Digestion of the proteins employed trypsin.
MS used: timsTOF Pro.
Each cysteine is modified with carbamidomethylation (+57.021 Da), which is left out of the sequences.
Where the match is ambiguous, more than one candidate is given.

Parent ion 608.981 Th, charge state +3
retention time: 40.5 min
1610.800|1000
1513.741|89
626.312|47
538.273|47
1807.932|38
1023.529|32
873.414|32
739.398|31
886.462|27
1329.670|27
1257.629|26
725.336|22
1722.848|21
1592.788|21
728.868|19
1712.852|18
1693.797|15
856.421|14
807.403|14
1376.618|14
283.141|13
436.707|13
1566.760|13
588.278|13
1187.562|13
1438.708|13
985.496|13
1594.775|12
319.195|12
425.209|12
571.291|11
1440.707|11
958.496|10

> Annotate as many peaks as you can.
283.141 (int PGQ) | 319.195 (y3) | 588.278 (int PGQAAY) | 626.312 (y6) | 728.868 (y13 2+) | 739.398 (y7) | 856.421 (y16 2+) | 886.462 (y8) | 1023.529 (y9) | 1257.629 (y11) | 1438.708 (y13-H2O) | 1513.741 (y14) | 1592.788 (y15-H2O) | 1610.800 (y15)

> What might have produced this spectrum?
1. LTPGQAAYHFISGYTAK	99%